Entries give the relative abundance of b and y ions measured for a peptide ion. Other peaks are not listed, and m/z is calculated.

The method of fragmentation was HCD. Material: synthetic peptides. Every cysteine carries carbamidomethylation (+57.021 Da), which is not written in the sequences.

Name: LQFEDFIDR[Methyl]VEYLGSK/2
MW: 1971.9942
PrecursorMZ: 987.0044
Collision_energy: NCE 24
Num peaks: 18
242.150 26 b2
291.166 95 y3
404.250 25 y4
567.314 55 y5
633.288 19 b5
670.864 19 y11^2+
696.356 14 y6
703.851 16 b11^2+
728.378 15 y12^2+
785.383 45 b12^2+
866.433 52 y14^2+
930.462 27 y15^2+
965.541 100 y8
1008.467 56 b8
1340.721 51 y11
1406.695 62 b11
1569.758 22 b12
1682.842 52 b13

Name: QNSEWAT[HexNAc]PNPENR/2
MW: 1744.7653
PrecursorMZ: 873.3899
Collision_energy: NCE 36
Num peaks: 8
175.119 7 y1
243.109 17 b2
289.162 19 y2
330.141 5 b3
459.183 6 b4
515.257 29 y4
726.353 100 y6
1101.517 4 y8

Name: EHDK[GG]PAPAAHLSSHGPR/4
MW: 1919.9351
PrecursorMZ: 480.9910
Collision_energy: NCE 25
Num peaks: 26
267.109 3 b2
312.640 2 b4^2+
321.170 1 y9^3+
329.193 3 y3
361.167 3 b5^2+
377.204 22 y7^2+
382.136 2 b3
396.685 22 b6^2+
433.230 6 y13^3+
445.733 6 y8^2+
480.730 12 b8^2+
481.252 65 y9^2+
516.249 2 b9^2+
516.770 10 y10^2+
552.285 3 y15^3+
553.284 2 y5
565.297 100 y11^2+
600.815 7 y12^2+
624.274 5 b4
640.316 5 y6
641.320 3 b11^2+
649.342 10 y13^2+
753.400 5 y7
792.363 6 b6
890.459 2 y8
961.496 2 y9